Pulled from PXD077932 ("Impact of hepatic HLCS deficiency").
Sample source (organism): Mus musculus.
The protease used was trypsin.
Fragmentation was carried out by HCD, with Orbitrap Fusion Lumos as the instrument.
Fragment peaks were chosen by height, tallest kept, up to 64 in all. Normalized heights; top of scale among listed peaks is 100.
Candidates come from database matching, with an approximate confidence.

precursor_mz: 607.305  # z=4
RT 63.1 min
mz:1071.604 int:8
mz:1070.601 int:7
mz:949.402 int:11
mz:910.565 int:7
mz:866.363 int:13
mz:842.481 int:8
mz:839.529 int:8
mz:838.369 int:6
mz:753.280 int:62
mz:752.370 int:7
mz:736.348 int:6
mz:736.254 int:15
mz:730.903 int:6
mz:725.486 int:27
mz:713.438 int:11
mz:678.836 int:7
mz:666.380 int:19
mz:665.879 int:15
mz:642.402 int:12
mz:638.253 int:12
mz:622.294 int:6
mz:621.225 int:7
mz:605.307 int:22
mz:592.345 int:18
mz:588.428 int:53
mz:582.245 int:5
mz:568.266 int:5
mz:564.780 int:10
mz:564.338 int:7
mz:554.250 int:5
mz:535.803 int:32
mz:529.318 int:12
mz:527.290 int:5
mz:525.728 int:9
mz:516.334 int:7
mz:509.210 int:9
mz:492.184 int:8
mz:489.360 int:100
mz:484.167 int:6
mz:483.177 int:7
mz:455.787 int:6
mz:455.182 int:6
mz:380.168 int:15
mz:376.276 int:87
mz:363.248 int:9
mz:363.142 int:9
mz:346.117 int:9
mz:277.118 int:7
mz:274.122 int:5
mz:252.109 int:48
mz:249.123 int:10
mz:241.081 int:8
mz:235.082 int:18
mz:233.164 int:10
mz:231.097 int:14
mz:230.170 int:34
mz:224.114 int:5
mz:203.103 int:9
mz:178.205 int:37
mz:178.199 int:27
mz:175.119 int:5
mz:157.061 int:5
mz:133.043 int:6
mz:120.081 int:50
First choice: NHQEEDLTEFLC(+57.02)ANHVLK(+229.16) (high)
Modifications: carbamidomethylation on C12 and a TMT 6/10/11-plex tag on K18 | Molecular formula: C102[13C]4H165N28[15N]O34S | Backbone bonds with an ion: 15 of 17 | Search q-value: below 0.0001 | Source protein: Protein canopy homolog 3 (Cnpy3, Q9DAU1) | Precursor neutral mass: 2425.191 Da
Ion assignments:
489.36,y2+
376.28,y1+
753.28,b6+
588.43,y3+
120.08,imm(F)
252.11,b2+
230.17,whole tag
535.80,y7++
725.49,y4+
666.38,y9++ isotope
592.35,y8++
235.08,b2-NH3+
380.17,b3+
665.88,y9++
736.25,b6-NH3+
231.10,TE internal
866.36,b7+
638.25,b5+
949.40,b8-H2O+
249.12,EF-CO internal
509.21,b4+
346.12,C(+57.02)AN internal
363.14,b3-NH3+
363.25,y4++
203.10,TE-CO internal
839.53,y5+
1071.60,y7+ isotope
492.18,b4-NH3+
910.57,y6+
1070.60,y7+
277.12,EF internal
621.23,b5-NH3+
483.18,C(+57.02)ANH internal
133.04,imm(C(cam))
455.79,y6++
838.37,a7+
527.29,y7-NH3++
224.11,a2+
274.12,LC(+57.02) internal